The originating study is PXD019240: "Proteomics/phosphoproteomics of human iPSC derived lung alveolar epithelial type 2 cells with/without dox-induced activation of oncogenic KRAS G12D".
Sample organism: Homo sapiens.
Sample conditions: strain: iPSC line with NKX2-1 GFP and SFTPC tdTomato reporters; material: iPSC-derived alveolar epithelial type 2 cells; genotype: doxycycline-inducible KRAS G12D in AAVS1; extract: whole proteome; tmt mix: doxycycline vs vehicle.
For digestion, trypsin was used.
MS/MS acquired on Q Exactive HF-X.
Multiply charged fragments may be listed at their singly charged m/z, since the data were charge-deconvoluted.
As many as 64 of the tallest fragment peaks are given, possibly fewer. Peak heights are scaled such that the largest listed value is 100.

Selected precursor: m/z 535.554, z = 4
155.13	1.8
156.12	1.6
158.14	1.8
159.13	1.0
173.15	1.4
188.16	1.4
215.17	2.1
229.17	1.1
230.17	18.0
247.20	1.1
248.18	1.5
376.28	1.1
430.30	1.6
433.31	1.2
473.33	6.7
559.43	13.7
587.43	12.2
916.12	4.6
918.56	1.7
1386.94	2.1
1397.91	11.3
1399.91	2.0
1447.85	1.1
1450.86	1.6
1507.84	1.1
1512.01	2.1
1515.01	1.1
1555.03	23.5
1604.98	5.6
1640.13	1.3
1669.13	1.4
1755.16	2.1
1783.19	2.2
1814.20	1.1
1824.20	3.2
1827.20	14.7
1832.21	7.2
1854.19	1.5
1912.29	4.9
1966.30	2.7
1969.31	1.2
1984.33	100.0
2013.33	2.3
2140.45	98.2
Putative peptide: [+229.1629]-NTFGC[+57.0215]AGERSK[+229.1629]PK[+229.1629] 60% or other 40%
Fragment annotation: 230.17 tag ion; 473.33 y2; 376.28 y1